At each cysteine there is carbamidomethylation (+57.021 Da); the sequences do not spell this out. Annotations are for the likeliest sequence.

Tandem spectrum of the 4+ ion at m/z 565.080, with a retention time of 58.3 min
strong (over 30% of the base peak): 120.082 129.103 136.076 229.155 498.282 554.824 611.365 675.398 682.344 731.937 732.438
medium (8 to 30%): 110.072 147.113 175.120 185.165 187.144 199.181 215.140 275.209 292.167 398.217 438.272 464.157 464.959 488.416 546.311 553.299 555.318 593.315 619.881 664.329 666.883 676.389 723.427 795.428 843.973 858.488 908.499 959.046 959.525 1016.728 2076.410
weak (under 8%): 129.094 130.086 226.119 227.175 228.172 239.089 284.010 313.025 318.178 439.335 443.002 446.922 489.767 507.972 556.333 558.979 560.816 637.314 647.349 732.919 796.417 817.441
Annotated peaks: 110.072 = imm(H), 129.103 = y1-18, 130.086 = y1-17, 136.076 = imm(Y), 147.113 = y1, 187.144 = internal-IT-28, 199.181 = internal-LI-28, 215.140 = internal-IT, 227.175 = internal-LI, 228.172 = b2, 275.209 = y2, 292.167 = internal-YK, 398.217 = y6^2+, 438.272 = y3, 489.767 = b9-17^2+, 498.282 = b9^2+, 546.311 = b10-17^2+, 553.299 = y4, 554.824 = b10^2+, 560.816 = prec-17^4+, 611.365 = b11^2+, 664.329 = y5-18, 666.883 = b12-17^2+, 675.398 = b12^2+, 682.344 = y5, 723.427 = b13-17^2+, 731.937 = b13^2+, 732.438 = b13^2+ isotope, 795.428 = y6, 843.973 = y14^2+, 858.488 = b8
Best hit: KVITESTVHLIQLLEN(+0.98)YKK
Match probability: 99%
Other contenders: none found
Calculated mass: 2256.2729 Da | Order not fixed by the main ion series: K1-V2, I3-E5, S6-V8

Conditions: The sample was sourced from Homo sapiens. Enzyme: trypsin. Method used for fragmentation: HCD.